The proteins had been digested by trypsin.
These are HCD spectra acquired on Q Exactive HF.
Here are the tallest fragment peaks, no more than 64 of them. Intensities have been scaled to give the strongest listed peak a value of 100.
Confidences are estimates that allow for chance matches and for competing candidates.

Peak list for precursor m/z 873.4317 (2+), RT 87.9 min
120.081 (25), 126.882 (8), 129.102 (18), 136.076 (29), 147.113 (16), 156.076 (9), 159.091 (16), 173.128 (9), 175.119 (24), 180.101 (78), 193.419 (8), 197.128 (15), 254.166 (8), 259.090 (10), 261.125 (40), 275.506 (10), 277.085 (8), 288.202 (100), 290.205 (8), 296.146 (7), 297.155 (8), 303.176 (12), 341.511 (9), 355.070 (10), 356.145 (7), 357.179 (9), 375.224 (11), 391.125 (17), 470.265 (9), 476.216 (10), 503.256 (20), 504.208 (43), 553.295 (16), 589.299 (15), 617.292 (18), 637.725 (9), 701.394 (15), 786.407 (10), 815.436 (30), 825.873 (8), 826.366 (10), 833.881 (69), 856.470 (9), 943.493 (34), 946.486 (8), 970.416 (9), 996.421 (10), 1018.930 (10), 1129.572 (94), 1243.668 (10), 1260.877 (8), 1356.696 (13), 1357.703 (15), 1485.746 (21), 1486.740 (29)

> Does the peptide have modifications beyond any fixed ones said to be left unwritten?
Yes, the peptide bears oxidation on M2.

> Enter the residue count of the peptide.
14 residues in total.

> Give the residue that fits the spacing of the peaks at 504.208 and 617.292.
Taking the difference yields 113.084, in agreement with leucine or isoleucine (L/I), residue mass 113.084.

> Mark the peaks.
159.091 imm W | 175.119 y1 | 197.128 b2-CH4SO | 261.125 b2 | 277.085 int(M[Oxidation]E) | 288.202 y2 | 357.179 int(ENI) | 391.125 int(M[Oxidation]EN) | 476.216 a4 | 504.208 b4 | 553.295 b5-CH4SO | 589.299 a5 | 617.292 b5 | 701.394 y6 | 815.436 y7 | 943.493 y8 | 1129.572 y9 | 1356.696 y11 | 1357.703 y11 iso1 | 1485.746 y12 | 1486.740 y12 iso1

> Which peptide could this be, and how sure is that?
IM[Oxidation]ENIWQNQGLDLR, 99%

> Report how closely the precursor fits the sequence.
Against the calculated m/z of 873.4356, the error is -4.5 ppm.

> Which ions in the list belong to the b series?
b2, b4 and b5.